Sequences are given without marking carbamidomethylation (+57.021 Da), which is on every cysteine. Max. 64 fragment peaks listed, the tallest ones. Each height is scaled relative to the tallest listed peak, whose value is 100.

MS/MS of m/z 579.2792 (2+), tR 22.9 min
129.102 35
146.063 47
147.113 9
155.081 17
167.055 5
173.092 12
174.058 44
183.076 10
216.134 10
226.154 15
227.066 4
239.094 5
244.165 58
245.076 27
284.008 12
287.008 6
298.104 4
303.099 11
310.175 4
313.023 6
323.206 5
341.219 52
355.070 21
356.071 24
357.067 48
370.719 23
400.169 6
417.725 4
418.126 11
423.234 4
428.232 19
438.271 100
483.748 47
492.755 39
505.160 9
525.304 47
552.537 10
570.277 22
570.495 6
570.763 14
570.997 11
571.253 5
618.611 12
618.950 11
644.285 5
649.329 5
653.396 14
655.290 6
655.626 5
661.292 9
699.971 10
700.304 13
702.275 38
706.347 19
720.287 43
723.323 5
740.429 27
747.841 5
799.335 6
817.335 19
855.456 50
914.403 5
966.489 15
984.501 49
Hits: {"[Acetyl]-MEDSKSPPPK": 0.99}
Modifications: acetylation on the N-terminus
Mass error: +0.4 ppm
Matched intensity: 74%
Source protein: Regulation of nuclear pre-mRNA domain-containing protein 1B (RPRD1B, Q9NQG5)
Residues: 129-138
Stretches of unproven order: none
Explained peaks: 438.271 y4, 244.165 y2, 341.219 y3, 855.456 y8, 984.501 y9, 146.063 a1, 483.748 y9-H2O^2, 525.304 y5, 174.058 b1, 720.287 b6, 492.755 y9^2, 702.275 b6-H2O, 129.102 y1-H2O, 740.429 y7, 245.076 internal-ED, 370.719 y7^2, 570.277 precursor-H2O^2, 428.232 y8^2, 817.335 b7, 966.489 y9-H2O, 226.154 y2-H2O, 570.763 precursor-NH3^2, 653.396 y6, 303.099 b2, 418.126 b3, 216.134 internal-SK, 505.160 b4, 147.113 y1, 400.169 b7-H2O^2, 799.335 b7-H2O, 323.206 y3-H2O, 227.066 internal-ED-H2O

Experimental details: Derived from Homo sapiens. Fragmentation: HCD.